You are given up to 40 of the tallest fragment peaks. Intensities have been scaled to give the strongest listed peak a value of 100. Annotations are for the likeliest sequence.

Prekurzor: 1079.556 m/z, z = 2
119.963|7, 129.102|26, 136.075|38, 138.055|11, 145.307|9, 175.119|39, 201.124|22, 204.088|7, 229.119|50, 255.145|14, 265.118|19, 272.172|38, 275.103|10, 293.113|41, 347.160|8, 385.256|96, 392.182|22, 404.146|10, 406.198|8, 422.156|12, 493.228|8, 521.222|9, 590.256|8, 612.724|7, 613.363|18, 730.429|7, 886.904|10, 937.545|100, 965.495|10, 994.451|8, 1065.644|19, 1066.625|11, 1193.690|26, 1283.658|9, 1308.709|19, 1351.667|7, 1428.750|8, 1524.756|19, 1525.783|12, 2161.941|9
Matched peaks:
175.119,y(1)
272.172,y(2)
385.256,y(3)
613.363,y(5)
937.545,y(8)
1065.644,y(9)
1193.690,y(11)
1308.709,y(12)
965.495,y(17) 2+
229.119,b(2)
392.182,b(3)
521.222,b(4)
255.145,y(2)-NH3
201.124,a(2)
493.228,a(4)
265.118,EY-CO internal
275.103,EY-H2O internal
293.113,EY internal
404.146,EYE-H2O internal
406.198,YEL internal
422.156,EYE internal
136.075,imm. Y
Candidates:
1. VEYELSEDGAKPQVLDLPR, probability 0.99
Molecular formula: C95H152N24O33
Monoisotopic mass: 2157.0954 Da
Matched intensity: 77%
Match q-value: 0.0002
Order not fixed by the main ion series: V1-E2, L5-E7, G9-A10, P12-V14, L15-D16

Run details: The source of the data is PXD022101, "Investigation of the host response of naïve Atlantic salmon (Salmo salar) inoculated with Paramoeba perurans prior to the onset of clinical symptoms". Taxonomy: Salmo salar. Recorded for this sample: material: blood serum. The enzyme used for digestion was trypsin. Setup: Q Exactive, HCD.